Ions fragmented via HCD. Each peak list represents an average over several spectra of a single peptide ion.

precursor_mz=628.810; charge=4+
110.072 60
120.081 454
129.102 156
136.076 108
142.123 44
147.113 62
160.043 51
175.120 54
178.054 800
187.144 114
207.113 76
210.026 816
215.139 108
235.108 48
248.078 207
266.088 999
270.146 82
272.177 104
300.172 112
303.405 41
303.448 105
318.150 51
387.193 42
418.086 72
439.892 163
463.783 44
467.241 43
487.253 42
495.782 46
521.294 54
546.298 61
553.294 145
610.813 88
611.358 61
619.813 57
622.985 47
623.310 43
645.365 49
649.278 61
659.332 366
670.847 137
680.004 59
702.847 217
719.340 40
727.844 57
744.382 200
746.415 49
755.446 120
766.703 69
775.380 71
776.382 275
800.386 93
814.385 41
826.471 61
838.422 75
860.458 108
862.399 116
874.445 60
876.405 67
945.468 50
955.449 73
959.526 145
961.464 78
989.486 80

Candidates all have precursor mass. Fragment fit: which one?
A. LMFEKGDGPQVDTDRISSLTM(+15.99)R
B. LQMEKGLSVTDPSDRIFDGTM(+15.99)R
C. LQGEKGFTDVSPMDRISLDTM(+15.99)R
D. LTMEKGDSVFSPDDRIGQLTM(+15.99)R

Best fit: D

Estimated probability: 99%
Annotated peaks:
120.081  imm(F)
175.120  y1
187.144  a2
215.139  b2
439.892  y11 3+
463.783  y8-CH4SO 2+
495.782  y8 2+
521.294  y9-CH4SO 2+
553.294  y9 2+
610.813  y10 2+
659.332  y11 2+
670.847  y12-CH4SO 2+
680.004  y18 3+
702.847  y12 2+
744.382  y13-CH4SO 2+
766.703  y20 3+
775.380  b7
776.382  y13 2+
800.386  y21 3+
862.399  b8
955.449  y17 2+
961.464  b9